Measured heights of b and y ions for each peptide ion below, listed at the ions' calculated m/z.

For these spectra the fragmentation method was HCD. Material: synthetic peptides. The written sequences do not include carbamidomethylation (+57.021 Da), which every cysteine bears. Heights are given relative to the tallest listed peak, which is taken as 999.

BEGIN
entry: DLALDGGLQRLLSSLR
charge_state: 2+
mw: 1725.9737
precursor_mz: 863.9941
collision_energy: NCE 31
Product m/z,Height,annotation
175.119,80,y1
229.118,40,b2
300.155,80,b3
375.235,10,y3
462.267,30,y4
571.854,10,y10++
575.351,20,y5
600.365,999,y11++
657.878,20,y12++
688.435,30,y6
749.939,30,y14++
806.481,480,y15++
1039.553,20,b10
1152.637,10,b11
1265.721,20,b12
1552.869,30,b15
END

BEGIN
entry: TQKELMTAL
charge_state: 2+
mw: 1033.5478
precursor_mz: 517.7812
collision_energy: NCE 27
Product m/z,Height,annotation
132.102,999,y1
203.139,969,y2
230.114,470,b2
304.187,200,y3
416.715,140,b7++
435.227,100,y4
452.234,230,b8++
487.251,120,b4
600.335,250,b5
731.376,320,b6
805.449,599,y7
832.423,509,b7
903.460,360,b8
END

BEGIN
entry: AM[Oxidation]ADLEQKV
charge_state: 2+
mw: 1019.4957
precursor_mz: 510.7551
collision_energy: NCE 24
Product m/z,Height,annotation
118.086,50,y1
219.080,410,b2
246.181,150,y2
290.117,150,b3
374.240,90,y3
405.144,70,b4
452.216,150,b8++
475.237,180,y8++
503.282,100,y4
518.228,100,b5
616.366,130,y5
647.271,90,b6
731.393,240,y6
775.329,140,b7
802.430,999,y7
END

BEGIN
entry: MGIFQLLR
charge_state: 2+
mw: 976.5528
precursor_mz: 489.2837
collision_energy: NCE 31
Product m/z,Height,annotation
175.119,120,y1
189.069,260,b2
288.203,80,y2
302.153,150,b3
338.711,40,y5++
395.253,10,y6++
401.287,150,y3
529.346,340,y4
676.414,999,y5
789.498,180,y6
846.520,739,y7
END

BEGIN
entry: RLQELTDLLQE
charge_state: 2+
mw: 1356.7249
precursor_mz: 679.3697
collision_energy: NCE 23
Product m/z,Height,annotation
276.119,529,y2
389.203,100,y3
428.730,100,b7++
485.272,220,b8++
541.814,340,b9++
640.378,80,b5
741.425,100,b6
856.452,230,b7
969.536,879,b8
1082.620,999,b9
END

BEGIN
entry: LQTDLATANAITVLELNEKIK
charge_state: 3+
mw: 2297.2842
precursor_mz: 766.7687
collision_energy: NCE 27
Product m/z,Height,annotation
147.113,40,y1
242.150,460,b2
260.197,20,y2
343.198,50,b3
388.292,30,y3
437.256,10,y7++
458.225,50,b4
493.798,10,y8++
517.334,20,y4
571.309,30,b5
593.856,30,y10++
631.377,70,y5
642.346,30,b6
650.398,20,y11++
742.938,60,y13++
744.461,80,y6
778.456,100,y14++
828.980,280,y15++
864.499,440,y16++
873.504,150,y7
921.041,170,y17++
928.473,10,b9
978.554,180,y18++
986.588,190,y8
999.511,30,b10
1020.055,90,b19++
1029.078,999,y19++
1085.656,110,y9
1093.107,20,y20++
1186.704,330,y10
1299.788,110,y11
1370.825,50,y12
1484.868,80,y13
1555.905,30,y14
1656.953,20,y15
END

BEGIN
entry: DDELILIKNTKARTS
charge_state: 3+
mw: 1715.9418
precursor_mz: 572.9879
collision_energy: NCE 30
Product m/z,Height,annotation
231.061,411,b2
332.193,24,y6++
360.104,564,b3
389.214,59,y7++
434.236,24,y4
453.262,153,y8++
473.188,188,b4
509.804,259,y9++
562.331,24,y5
566.346,858,y10++
586.272,59,b5
622.888,999,y11++
663.378,35,y6
679.430,658,y12++
743.951,435,y13++
777.421,153,y7
801.465,59,y14++
806.457,35,b14++
905.516,82,y8
1018.600,35,y9
END